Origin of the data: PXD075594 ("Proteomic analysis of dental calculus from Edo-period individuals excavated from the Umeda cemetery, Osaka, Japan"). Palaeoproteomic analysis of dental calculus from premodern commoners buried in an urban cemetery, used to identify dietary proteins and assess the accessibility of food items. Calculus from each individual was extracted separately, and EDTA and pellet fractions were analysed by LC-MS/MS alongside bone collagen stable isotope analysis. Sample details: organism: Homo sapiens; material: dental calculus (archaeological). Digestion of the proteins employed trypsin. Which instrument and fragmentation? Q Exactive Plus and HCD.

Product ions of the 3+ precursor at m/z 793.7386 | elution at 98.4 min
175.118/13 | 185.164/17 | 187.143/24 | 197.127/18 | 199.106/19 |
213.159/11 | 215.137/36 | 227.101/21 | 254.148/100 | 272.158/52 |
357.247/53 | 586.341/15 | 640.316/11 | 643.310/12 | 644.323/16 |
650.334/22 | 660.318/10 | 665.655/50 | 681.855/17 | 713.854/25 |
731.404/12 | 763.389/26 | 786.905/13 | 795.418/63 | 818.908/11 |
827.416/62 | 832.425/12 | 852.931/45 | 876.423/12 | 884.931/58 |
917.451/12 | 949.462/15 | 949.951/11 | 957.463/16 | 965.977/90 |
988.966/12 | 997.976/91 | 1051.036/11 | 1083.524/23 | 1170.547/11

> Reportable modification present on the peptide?
Yep: deamidation on N7 and oxidation on M21.

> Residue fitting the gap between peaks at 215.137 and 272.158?
Between the peaks lies a gap of 57.021, matching glycine (G), for which the residue mass is 57.021.

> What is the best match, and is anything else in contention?
  ITGLPEN[+0.9840]QVFGSGTVLDTARM[+15.9949]R - 0.95

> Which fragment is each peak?
* 175.118 = y1
* 185.164 = VL-CO internal
* 187.143 = a2
* 197.127 = b2-H2O
* 199.106 = PE-CO internal
* 213.159 = VL internal
* 215.137 = b2
* 227.101 = PE internal
* 254.148 = b3-H2O
* 272.158 = b3
* 586.341 = y5-CH4SO
* 640.316 = y12^2
* 650.334 = y5
* 681.855 = y13-CH4SO^2
* 713.854 = y13^2
* 763.389 = y14^2
* 795.418 = y15-CH4SO^2
* 818.908 = y15-NH3^2
* 827.416 = y15^2
* 852.931 = y16-CH4SO^2
* 876.423 = y16-NH3^2
* 884.931 = y16^2
* 965.977 = y18-CH4SO^2
* 988.966 = y18-H2O^2
* 997.976 = y18^2
* 1083.524 = b10-NH3

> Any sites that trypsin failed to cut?
The missed-cleavage count is 1, with no cut after R20.